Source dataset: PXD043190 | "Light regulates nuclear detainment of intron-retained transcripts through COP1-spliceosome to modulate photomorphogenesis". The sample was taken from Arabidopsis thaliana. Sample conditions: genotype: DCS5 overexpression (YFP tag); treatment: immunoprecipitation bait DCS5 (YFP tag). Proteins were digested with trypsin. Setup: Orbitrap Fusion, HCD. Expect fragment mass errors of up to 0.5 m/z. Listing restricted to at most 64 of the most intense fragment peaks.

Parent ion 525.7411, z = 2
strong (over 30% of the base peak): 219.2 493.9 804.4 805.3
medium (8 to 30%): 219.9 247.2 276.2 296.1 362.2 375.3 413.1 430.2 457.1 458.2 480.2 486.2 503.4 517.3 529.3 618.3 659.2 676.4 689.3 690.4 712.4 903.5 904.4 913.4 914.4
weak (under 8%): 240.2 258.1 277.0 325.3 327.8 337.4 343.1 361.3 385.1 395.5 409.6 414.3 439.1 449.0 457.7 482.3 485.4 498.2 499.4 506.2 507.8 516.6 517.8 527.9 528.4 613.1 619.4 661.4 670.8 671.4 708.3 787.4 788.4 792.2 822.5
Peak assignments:
276.2 → y2
375.3 → y3
503.4 → y4
618.3 → y5
689.3 → y6
804.4 → y7
903.5 → y8
247.2 → b2
362.2 → b3
676.4 → b6
485.4 → y4-H2O
671.4 → y6-H2O
787.4 → y7-NH3
659.2 → b6-NH3
219.2 → a2
619.4 → y5 isotope
805.3 → y7 isotope
Rank 1: M(ox)VDADQVEK
Assignment confidence: high, 99%
Intensity explained: 48%; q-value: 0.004; Protein: Large ribosomal subunit protein bL31c (RPL31, Q9FWS4); Neutral mass: 1049.468 Da; Peptide ends: one end was not made by the enzyme